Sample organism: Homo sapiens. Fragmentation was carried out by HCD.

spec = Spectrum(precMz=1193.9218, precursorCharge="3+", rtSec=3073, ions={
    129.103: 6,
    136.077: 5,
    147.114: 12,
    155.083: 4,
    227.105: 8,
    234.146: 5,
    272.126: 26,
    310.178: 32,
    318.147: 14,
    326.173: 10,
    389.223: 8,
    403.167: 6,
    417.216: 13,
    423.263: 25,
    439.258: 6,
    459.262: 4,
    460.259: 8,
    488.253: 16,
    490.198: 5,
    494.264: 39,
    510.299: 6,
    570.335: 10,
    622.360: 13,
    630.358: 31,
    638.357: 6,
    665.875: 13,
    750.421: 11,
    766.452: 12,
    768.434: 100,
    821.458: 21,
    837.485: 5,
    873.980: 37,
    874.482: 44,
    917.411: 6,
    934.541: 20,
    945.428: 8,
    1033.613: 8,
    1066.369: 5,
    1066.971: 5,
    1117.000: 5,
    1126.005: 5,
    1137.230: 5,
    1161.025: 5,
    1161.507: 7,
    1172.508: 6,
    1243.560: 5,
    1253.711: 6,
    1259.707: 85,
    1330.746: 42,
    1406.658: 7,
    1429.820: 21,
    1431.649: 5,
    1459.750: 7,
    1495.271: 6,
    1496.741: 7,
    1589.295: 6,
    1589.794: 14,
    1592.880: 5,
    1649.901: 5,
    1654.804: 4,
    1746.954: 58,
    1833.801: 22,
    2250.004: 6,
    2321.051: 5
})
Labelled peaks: y1 (147.114) | y2 (234.146) | y4 (494.264) | y5 (622.360) | y6 (750.421) | y7 (821.458) | y8 (934.541) | y9 (1033.613) | y11 (1259.707) | y11++ (630.358) | y12 (1330.746) | y12++ (665.875) | y13 (1429.820) | y14 (1592.880) | y15 (1649.901) | y16 (1746.954) | y16++ (873.980) | y1-H2O (129.103) | y8-NH3++ (459.262) | internal PG (155.083) | internal PE (227.105) | internal PGY (318.147) | internal PEV (326.173) | internal KPY (389.223) | internal PGYV (417.216) | internal PEVL (439.258) | internal LSKM (460.259) | internal PGYVA (488.253) | internal PEVLA (510.299) | internal PEVLAQ (638.357) | Imm-Y (136.077) | y16++ isotope (874.482)
Peptide call: [Acetyl]-GLSKMEDPGSVLSTAC[Carbamidomethyl]GTPGYVAPEVLAQKPYSK (probable, 90%)
Formula: C157H251N39O52S2
Theoretical neutral mass: 3578.7637 Da
Mass error: -5.6 ppm
Intensity explained: 61%
Backbone bonds with an ion: 14 of 33
Organism: Homo sapiens
Precursor neutral mass: 3578.744 Da